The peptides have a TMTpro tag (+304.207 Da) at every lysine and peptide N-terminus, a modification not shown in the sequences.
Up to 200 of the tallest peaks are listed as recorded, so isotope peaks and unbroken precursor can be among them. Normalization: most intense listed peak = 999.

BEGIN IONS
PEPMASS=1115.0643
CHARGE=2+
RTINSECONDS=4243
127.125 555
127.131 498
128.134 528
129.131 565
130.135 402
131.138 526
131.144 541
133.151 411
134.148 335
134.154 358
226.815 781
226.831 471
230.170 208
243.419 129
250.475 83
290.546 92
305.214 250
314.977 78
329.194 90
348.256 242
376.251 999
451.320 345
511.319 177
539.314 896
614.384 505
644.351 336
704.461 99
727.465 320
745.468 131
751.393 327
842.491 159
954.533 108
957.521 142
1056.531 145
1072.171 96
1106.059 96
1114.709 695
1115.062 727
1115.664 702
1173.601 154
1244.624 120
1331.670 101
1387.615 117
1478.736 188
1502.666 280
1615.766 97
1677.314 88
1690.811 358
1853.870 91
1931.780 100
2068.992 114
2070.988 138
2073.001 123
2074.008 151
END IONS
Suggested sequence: AYPDFSASEDDIYK
Match probability: 0.99
Alternative assignments: none close
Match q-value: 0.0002 | Species: Bdellovibrio bacteriovorus | Measured neutral mass: 2228.114 Da | Residues the ladder does not order: P3-D4, S8-E9
Peak labels: reporter ion = 127.125; reporter ion = 127.131; reporter ion = 128.134; reporter ion = 129.131; reporter ion = 130.135; reporter ion = 131.138; reporter ion = 131.144; reporter ion = 133.151; reporter ion = 134.148; reporter ion = 134.154; whole tag = 305.214; a1 = 348.256; b1 = 376.251; y1 = 451.320; a2 = 511.319; b2 = 539.314; y2 = 614.384; y3 = 727.465; b4 = 751.393; y4 = 842.491; y5 = 957.521; b7 = 1056.531; precursor-18^2 = 1106.059; precursor^2 = 1115.062; y7 = 1173.601; y8 = 1244.624; y9 = 1331.670; b10 = 1387.615; y10 = 1478.736; b11 = 1502.666; b12 = 1615.766; y12 = 1690.811; y13 = 1853.870

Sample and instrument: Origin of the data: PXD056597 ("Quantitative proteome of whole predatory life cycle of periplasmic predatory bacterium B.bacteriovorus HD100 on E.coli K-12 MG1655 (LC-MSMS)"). Material from Bdellovibrio bacteriovorus HD100 was analysed. Sample details: strain: HD100 and K-12 MG1655; material: cell pellet; genotype: wild type; medium: Ca/HEPES buffer. Enzyme: trypsin. Data were collected on Orbitrap Fusion Lumos.